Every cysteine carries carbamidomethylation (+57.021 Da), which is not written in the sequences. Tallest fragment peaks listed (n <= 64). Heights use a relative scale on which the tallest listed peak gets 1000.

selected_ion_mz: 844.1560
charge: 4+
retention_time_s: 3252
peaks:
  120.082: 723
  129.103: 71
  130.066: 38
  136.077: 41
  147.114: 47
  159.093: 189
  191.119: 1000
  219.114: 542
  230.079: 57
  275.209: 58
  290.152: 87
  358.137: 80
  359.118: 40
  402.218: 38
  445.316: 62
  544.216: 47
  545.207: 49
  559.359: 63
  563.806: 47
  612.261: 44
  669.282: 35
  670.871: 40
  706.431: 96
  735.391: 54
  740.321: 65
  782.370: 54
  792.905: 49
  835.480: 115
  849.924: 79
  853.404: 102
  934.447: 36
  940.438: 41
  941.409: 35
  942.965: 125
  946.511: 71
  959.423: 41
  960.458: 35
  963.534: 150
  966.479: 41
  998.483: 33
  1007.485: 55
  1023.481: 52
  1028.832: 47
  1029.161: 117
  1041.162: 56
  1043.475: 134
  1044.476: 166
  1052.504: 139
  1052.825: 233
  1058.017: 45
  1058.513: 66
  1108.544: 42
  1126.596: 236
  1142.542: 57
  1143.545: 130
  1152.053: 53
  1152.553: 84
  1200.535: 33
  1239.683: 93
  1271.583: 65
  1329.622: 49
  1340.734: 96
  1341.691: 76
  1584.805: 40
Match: AFAGMTNHQLSTTEWNDETLYQEFNGLKK (prob. 0.99)
Modifications: none
Elemental formula: C149H221N39O49S
Theoretical neutral mass: 3372.5721 Da
Error: +6.7 ppm
Share of listed intensity explained: 75%
Organism: Homo sapiens
Precursor neutral mass: 3372.595 Da
Stretches of unproven order: A1-F2, G4-L10, G26-L27
Labelled peaks: 120.082 is Imm-F, 129.103 is y1-H2O, 136.077 is Imm-Y, 147.114 is y1, 159.093 is Imm-W, 191.119 is a2, 219.114 is b2, 275.209 is y2, 290.152 is b3, 445.316 is y4, 545.207 is internal EWND, 559.359 is y5, 563.806 is y9(2+), 670.871 is y11(2+), 706.431 is y6, 735.391 is y12(2+), 792.905 is y13(2+), 835.480 is y7, 849.924 is y14(2+), 934.447 is y15-NH3(2+), 941.409 is b9-NH3, 942.965 is y15(2+), 946.511 is y8-NH3, 963.534 is y8, 998.483 is y16-H2O(2+), 1007.485 is y16(2+), 1028.832 is y26(3+), 1029.161 is y26(3+)+i, 1052.504 is y27(3+), 1058.017 is y17(2+), 1058.513 is y17(2+)+i, 1108.544 is y18(2+), 1126.596 is y9, 1143.545 is y19-NH3(2+), 1152.053 is y19(2+), 1152.553 is y19(2+)+i, 1239.683 is y10, 1340.734 is y11, 1584.805 is y13
Probably co-isolated: DNQWVGFDDVESFK (2+, m/z 843.38): 230.079 is b2, 358.137 is b3, 544.216 is b4, 1043.475 is y9, 1142.542 is y10

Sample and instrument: Sample from Homo sapiens. Fragmentation: HCD.